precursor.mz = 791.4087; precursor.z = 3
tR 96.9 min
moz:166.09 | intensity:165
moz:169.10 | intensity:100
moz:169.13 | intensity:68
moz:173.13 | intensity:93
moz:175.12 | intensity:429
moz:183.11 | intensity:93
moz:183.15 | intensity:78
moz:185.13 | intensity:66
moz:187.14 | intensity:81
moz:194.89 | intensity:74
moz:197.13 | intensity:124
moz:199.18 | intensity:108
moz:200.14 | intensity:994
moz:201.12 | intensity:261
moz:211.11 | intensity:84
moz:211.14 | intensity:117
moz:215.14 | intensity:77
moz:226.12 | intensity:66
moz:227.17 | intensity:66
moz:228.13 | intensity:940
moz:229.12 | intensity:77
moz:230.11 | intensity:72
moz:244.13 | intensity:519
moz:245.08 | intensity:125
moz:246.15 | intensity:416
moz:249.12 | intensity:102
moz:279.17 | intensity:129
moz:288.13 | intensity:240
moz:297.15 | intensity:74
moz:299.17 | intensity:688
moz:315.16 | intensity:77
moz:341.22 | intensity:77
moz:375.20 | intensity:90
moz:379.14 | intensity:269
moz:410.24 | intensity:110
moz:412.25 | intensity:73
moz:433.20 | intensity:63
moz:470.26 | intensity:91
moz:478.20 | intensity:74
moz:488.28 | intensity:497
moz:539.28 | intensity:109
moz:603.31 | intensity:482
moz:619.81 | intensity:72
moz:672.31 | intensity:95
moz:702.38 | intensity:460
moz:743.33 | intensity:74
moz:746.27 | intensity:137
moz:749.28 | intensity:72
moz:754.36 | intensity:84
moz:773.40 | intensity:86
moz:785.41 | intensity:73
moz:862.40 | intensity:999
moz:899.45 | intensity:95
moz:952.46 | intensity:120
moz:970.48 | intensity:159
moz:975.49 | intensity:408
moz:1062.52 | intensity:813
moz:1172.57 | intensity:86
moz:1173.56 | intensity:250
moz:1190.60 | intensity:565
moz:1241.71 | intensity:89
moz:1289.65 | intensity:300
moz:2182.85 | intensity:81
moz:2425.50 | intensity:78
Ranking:
1. NIALNSLDEIVQSLC[Carbamidomethyl]VDIEAR [99%]
Modifications: carbamidomethylation on C15; Chemical formula: C100H170N28O36S; Precursor mass error: -0.4 ppm; Matched intensity: 67%; Source protein: ATP synthase subunit b', chloroplastic (atpF2, A0T0E8); Observed mass: 2371.204 Da; Order not fixed by the main ion series: N1-I2, N5-E9, V11-Q12
Marked peaks:
862.40 y_7
200.14 a_2
228.13 b_2
1062.52 y_9
299.17 b_3
488.28 y_4
603.31 y_5
702.38 y_6
175.12 y_1
246.15 y_2
975.49 y_8
1289.65 y_11
201.12 internal SL
1173.56 y_10-NH3
970.48 b_9
245.08 internal DE
952.46 b_9-H2O
173.13 internal SL-CO
183.11 internal SL-H2O
470.26 internal EIVQ
375.20 y_3
1172.57 y_10-H2O
211.11 b_2-NH3
315.16 internal LNS
229.12 internal LD
297.15 internal LNS-H2O
412.25 b_4
185.13 internal IA

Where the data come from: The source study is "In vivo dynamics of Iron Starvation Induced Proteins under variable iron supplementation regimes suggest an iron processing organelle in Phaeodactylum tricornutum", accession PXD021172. Species of origin: Phaeodactylum tricornutum. Recorded for this sample: material: cells. The enzyme used for digestion was trypsin. The experiment used Q Exactive Plus as its mass spectrometer.